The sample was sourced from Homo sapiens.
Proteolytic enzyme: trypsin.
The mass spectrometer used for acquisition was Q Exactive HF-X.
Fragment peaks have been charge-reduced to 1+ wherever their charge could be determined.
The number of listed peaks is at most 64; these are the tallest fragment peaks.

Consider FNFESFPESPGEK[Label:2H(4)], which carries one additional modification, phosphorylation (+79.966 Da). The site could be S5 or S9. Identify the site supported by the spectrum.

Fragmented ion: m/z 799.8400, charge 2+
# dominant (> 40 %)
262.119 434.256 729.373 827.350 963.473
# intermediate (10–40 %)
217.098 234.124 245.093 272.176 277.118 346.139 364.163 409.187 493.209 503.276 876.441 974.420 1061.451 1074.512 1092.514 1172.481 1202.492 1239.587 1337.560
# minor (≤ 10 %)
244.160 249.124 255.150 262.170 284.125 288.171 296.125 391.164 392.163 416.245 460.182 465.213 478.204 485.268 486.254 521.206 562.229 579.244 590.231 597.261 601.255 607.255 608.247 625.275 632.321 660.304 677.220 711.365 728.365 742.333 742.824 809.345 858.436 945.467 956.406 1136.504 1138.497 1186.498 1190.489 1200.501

When tested against y5 at 601.255, y7 at 827.350 and y8 at 974.420, the placement at S9 holds and the placement at S5 does not. The modified site is S9, giving FNFESFPES[Phospho]PGEK[Label:2H(4)].

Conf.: 99%
Labelled peaks: 434.26 is y4, 601.26 is y5, 827.35 is y7, 974.42 is y8, 1061.45 is y9, 1190.49 is y10, 1337.56 is y11, 262.12 is b2, 409.19 is b3, 262.17 is y2-H2O, 416.25 is y4-H2O, 503.28 is y5-H3PO4, 632.32 is y6-H3PO4, 729.37 is y7-H3PO4, 809.35 is y7-H2O, 876.44 is y8-H3PO4, 956.41 is y8-H2O, 963.47 is y9-H3PO4, 1092.51 is y10-H3PO4, 1172.48 is y10-H2O, 1239.59 is y11-H3PO4, 245.09 is b2-NH3, 392.16 is b3-NH3, 521.21 is b4-NH3, 607.26 is b5-H2O, 234.12 is a2, 249.12 is int FE-CO, 277.12 is int FE, 284.13 is int PGE, 391.16 is int NFE, 677.22 is int PES[Phospho]PGE